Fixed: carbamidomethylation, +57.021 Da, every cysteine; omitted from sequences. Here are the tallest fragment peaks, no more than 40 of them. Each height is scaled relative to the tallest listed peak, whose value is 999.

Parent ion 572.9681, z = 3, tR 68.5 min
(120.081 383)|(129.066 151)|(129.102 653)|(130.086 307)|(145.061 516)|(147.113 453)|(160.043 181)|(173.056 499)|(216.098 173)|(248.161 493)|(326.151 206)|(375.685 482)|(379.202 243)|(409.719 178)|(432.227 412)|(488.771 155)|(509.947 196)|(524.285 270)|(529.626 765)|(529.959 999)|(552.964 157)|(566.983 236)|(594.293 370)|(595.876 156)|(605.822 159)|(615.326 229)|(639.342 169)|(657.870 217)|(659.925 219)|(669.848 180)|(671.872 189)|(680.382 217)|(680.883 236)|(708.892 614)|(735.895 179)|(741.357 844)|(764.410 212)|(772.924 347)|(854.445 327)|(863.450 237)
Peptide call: [Carbamyl]-EQGHRVLIFSQMTK (prob. 85%)
Modifications: carbamylation on the N-terminus
Molecular formula: C74H121N23O22S
Share of listed intensity explained: 67%
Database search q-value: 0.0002
Organism: Trichoplusia ni
Matched peaks:
mz,ion
120.081,imm F
129.102,y_1-H2O
130.086,y_1-NH3
145.061,a_1
147.113,y_1
173.056,b_1
216.098,SQ internal
248.161,y_2
326.151,b_5 2+
375.685,b_6 2+
379.202,y_3
432.227,b_7 2+
488.771,b_8 2+
594.293,y_5
605.822,b_10 2+
669.848,b_11 2+
671.872,y_11-NH3 2+
680.382,y_11 2+
680.883,y_11 2+ iso1
708.892,y_12 2+
741.357,y_6
764.410,y_13-NH3 2+
772.924,y_13 2+
854.445,y_7
863.450,b_7

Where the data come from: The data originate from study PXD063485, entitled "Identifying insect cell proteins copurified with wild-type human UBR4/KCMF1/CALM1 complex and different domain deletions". This sample is of Trichoplusia ni origin. Sample conditions: strain: High Five cells; material: purified recombinant human UBR4/KCMF1/CALM1 complex with copurified insect proteins; extract: HisTrap affinity and size-exclusion purification. The peptides result from digestion with trypsin. These are HCD spectra acquired on Orbitrap Exploris 480.